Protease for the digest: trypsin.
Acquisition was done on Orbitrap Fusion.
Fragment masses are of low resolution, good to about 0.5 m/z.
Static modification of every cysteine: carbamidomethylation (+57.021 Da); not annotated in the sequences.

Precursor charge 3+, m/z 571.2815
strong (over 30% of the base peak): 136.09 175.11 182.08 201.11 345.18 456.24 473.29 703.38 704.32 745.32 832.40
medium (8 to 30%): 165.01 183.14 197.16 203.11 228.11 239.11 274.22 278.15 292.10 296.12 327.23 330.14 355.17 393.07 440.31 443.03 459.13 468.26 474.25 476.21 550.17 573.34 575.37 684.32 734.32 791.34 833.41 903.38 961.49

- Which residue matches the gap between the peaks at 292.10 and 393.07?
  The spacing comes out at 100.97. That corresponds to threonine (T), residue mass 101.05.

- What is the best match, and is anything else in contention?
  1. YQTSVTEAEMVQAVR: 99%

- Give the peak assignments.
  136.09 immonium Y, 175.11 y1+, 274.22 y2+, 292.10 b2+, 327.23 y3-H2O+, 345.18 y3+, 393.07 b3+, 456.24 y4-NH3+, 473.29 y4+, 474.25 y4+ M+1, 684.32 b12++, 703.38 y6+, 704.32 y6+ M+1, 791.34 b7-H2O+, 832.40 y7+, 833.41 y7+ M+1, 903.38 y8+

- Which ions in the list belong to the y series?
  y1, y2, y3, y4, y6, y7 and y8.

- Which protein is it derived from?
  GTP cyclohydrolase 1 (folE, Q10VY5), residues 19 to 33.

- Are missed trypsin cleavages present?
  No missed sites.